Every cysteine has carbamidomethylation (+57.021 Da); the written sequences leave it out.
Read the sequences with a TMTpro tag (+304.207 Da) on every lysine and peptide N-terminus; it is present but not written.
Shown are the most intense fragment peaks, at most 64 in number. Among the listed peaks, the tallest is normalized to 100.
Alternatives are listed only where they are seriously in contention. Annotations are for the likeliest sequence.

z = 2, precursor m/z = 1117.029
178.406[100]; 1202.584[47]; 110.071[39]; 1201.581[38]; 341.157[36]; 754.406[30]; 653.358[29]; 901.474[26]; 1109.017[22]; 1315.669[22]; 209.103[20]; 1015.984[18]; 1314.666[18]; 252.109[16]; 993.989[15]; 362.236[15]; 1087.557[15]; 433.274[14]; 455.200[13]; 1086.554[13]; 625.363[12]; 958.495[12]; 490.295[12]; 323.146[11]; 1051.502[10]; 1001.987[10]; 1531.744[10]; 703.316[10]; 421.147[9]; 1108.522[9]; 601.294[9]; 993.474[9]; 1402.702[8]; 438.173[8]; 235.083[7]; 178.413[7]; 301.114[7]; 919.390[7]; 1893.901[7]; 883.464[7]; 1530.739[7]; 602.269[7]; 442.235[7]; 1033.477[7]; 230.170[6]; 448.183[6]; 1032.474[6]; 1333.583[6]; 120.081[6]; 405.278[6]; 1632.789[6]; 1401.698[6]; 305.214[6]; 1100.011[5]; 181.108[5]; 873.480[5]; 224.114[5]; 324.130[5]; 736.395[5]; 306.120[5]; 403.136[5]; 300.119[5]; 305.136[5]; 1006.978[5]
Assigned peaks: 341.157: y3+ +HAN, 455.200: y4+ +N, 602.269: y5+ +F, 703.316: y6+ +T, 919.390: y8+ +SE, 1032.474: y9+ +I, 362.236: b1+ +G, 433.274: b2+ +A, 490.295: b3+ +G, 653.358: b4+ +Y, 754.406: b5+ +T, 901.474: b6+ +F, 958.495: b7+ +G, 1086.554: b8+ +Q, 1201.581: b9+ +D, 1314.666: b10+ +I, 1401.698: b11+ +S, 1530.739: b12+ +E, 323.146: y3-H2O+, 324.130: y3-NH3+, 438.173: y4-NH3+, 736.395: b5-H2O+, 883.464: b6-H2O+, 1006.978: b16-NH3++, 405.278: a2+, 625.363: a4+, 873.480: a6+, 1108.522: prec-NH3++, 181.108: HA-CO internal, 209.103: HA internal, 224.114: NH-CO internal, 252.109: NH internal, 301.114: GQD internal, 448.183: FGQD internal, 110.071: imm H, 120.081: imm F, 305.214: whole tag, 1033.477: y9+ iso1, 1087.557: b8+ iso1, 1109.017: prec-NH3++ iso1, 1202.584: b9+ iso1, 1315.669: b10+ iso1, 1402.702: b11+ iso1, 1531.744: b12+ iso1
Peptide: GAGYTFGQDISETFNHAN
Reliability: 0.99
Alternative assignments: none found
Theoretical neutral mass: 2232.0408 Da
Cleavages seen: 15 of 17
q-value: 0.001
Cleavage: one end was not made by the enzyme
Order not fixed by the main ion series: H16-N18

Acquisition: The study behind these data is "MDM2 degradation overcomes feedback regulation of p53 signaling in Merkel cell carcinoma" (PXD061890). Source species: Homo sapiens. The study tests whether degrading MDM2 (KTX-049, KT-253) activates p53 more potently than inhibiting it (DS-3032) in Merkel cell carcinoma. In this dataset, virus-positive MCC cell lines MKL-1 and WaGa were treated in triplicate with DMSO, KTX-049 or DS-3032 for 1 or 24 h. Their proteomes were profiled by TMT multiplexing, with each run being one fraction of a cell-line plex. The peptides result from digestion with trypsin. Instrument and fragmentation method: Orbitrap Fusion Lumos, HCD.